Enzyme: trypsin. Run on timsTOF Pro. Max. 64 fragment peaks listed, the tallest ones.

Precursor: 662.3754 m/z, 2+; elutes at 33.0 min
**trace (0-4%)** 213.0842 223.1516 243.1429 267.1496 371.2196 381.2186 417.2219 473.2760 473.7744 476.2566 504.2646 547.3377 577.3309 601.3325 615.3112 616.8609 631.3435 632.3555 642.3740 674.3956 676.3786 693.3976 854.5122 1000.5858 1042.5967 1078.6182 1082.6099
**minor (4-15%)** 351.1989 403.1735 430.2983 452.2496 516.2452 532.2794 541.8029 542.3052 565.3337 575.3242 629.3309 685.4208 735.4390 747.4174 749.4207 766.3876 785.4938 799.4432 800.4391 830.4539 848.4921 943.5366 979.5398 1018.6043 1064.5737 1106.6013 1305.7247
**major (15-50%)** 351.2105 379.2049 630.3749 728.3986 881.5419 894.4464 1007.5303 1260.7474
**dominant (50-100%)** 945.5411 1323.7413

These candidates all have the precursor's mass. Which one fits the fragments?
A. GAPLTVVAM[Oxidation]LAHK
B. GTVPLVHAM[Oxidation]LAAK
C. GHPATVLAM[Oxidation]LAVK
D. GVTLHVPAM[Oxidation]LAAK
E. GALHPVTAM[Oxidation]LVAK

It is E, GALHPVTAM[Oxidation]LVAK. b and y ions matched: 0 for A, 2 for B, 8 for C, 1 for D and 17 for E.

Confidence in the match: secure
Ion assignments:
- a4, 351.2105
- b4, 379.2049
- y4, 430.2983
- y9^2, 473.2760
- b5, 476.2566
- b10^2, 504.2646
- int PVTAM[Oxidation], 516.2452
- y10^2, 541.8029
- y10^2+i, 542.3052
- b6, 575.3242
- y5, 577.3309
- int PVTAM[Oxidation]L, 629.3309
- precursor-64^2, 630.3749
- y6-17, 631.3435
- b7, 676.3786
- y7-64, 685.4208
- b8, 747.4174
- y7, 749.4207
- b9-64, 830.4539
- y8, 848.4921
- y9-64, 881.5419
- b9, 894.4464
- b10-64, 943.5366
- y9, 945.5411
- a10, 979.5398
- b10, 1007.5303
- y10-64, 1018.6043
- b11-64, 1042.5967
- y10-18, 1064.5737
- y10, 1082.6099
- b11, 1106.6013
- precursor, 1323.7413